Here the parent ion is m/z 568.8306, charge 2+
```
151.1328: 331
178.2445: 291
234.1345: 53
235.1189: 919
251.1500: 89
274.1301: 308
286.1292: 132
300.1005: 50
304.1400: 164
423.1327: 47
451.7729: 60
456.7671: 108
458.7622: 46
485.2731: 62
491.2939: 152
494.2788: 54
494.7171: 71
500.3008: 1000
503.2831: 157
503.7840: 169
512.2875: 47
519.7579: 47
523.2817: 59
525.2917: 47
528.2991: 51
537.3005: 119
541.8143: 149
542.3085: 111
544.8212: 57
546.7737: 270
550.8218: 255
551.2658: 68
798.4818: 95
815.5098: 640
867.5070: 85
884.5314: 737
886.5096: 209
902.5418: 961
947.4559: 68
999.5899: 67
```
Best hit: HPSQTVRKAL
Assignment confidence: confident, 99%
Mods: none
Chemical formula: C49H85N17O14
Intensity explained: 62%
Bonds covered: 4 of 9
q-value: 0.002
Protein's organism: Homo sapiens
Measured neutral mass: 1135.647 Da
Residues the ladder does not order: Q4-A9
Peak identities:
500.3008 y9 2+
902.5418 y8
235.1189 b2
884.5314 y8-H2O
815.5098 y7
503.7840 b9 2+ isotope
304.1400 b3-H2O
503.2831 b9 2+
491.2939 y9-H2O 2+
798.4818 y7-NH3
999.5899 y9
451.7729 y8 2+
494.2788 b9-H2O 2+
458.7622 b8-H2O 2+

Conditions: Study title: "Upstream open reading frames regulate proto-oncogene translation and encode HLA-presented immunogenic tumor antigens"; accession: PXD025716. The biological material was derived from Homo sapiens. No protease step here; the peptides were measured undigested. Fragmented by CID.